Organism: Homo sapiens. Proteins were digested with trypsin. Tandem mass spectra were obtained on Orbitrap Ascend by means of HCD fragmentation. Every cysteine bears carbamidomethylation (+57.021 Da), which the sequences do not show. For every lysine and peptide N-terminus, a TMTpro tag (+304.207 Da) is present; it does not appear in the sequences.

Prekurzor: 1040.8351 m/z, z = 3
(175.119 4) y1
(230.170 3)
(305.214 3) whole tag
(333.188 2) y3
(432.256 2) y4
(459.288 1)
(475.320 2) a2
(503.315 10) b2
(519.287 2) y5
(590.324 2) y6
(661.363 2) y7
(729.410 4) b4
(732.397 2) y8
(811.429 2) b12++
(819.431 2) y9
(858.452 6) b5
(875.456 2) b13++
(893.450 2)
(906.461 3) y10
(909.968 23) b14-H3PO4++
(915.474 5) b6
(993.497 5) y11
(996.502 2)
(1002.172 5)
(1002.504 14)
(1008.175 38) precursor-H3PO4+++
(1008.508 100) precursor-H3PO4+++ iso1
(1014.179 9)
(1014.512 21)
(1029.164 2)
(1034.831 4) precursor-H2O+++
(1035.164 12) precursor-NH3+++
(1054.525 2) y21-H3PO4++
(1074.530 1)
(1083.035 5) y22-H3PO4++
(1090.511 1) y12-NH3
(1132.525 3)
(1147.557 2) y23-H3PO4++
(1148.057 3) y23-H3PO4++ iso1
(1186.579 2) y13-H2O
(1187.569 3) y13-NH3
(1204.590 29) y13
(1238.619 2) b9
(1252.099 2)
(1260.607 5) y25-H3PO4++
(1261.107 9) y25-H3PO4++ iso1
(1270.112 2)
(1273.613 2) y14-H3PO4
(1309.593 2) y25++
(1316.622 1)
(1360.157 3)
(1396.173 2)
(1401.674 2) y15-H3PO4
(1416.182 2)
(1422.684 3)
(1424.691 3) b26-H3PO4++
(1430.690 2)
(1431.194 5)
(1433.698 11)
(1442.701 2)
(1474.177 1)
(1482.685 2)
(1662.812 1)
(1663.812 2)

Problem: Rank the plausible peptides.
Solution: PTPEEGPPELNRQS(ph)PNSSSAAASVASR [0.99]

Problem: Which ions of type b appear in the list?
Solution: b2, b4, b5, b6, b9, b12 and b13.

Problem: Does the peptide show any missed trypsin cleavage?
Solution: Missed cleavages: 1; C-terminal to R12.